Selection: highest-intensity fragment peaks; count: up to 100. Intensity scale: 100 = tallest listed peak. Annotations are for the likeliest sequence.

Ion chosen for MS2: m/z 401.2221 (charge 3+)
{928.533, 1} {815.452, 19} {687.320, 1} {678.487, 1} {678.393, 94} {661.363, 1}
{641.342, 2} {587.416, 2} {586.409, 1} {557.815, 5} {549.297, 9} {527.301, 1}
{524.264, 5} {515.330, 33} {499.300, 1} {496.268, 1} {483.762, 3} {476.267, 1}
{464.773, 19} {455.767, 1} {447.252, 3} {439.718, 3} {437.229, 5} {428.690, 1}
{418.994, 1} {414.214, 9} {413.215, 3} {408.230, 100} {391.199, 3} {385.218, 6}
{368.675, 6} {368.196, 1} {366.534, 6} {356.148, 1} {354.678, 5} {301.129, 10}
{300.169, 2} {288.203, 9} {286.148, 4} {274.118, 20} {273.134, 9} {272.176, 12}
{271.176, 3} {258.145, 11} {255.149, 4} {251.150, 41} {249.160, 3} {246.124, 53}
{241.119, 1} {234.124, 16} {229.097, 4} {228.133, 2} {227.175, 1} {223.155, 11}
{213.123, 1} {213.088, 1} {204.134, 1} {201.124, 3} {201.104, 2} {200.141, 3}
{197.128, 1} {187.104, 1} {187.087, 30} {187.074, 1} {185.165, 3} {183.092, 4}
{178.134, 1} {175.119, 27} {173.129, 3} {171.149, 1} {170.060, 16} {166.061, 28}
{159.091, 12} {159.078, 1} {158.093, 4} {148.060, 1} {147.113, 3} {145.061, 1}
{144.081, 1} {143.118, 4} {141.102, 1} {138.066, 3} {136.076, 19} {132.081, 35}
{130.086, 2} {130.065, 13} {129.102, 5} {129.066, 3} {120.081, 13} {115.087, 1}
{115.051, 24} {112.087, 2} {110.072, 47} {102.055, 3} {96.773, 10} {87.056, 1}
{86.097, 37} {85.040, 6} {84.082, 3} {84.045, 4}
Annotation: 175.119 is y1 +R | 288.203 is y2 +L | 515.330 is y4 +IN | 678.393 is y5 +Y | 815.452 is y6 +H | 408.230 is y6(2+) | 928.533 is y7 +L | 464.773 is y7(2+) | 557.815 is y8(2+) +W | 274.118 is b2 +SW | 524.264 is b4 +LH | 687.320 is b5 +Y | 158.093 is y1-17 | 271.176 is y2-17 | 385.218 is y3-17 | 661.363 is y5-17 | 549.297 is y8-17(2+) | 246.124 is a2 | 496.268 is a4 | 200.141 is internal-IN-28 | 223.155 is internal-LH-28 | 228.133 is internal-IN | 251.150 is internal-LH | 272.176 is internal-WL-28 | 273.134 is internal-HY-28 | 300.169 is internal-WL | 301.129 is internal-HY | 391.199 is internal-YIN | 414.214 is internal-LHY | 437.229 is internal-WLH | 527.301 is internal-LHYI | 86.097 is imm L/I | 87.056 is imm N | 110.072 is imm H | 112.087 is imm R-17 | 136.076 is imm Y | 159.091 is imm W
Suggested sequence: SWLHYINLR [0.99]
Modifications: none
Formula: C57H84N16O13
Calculated mass: 1200.6404 Da
Explained intensity: 66%
Bonds covered: 7 of 8
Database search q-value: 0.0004
Neutral mass: 1200.644 Da
Residues the ladder does not order: I6-N7

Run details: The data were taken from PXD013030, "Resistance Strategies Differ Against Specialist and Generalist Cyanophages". Sample details: organism: Synechococcus; treatment: cyanophage infection. Peptides were generated by digestion with trypsin. Precursors were fragmented using HCD; instrument: Q Exactive.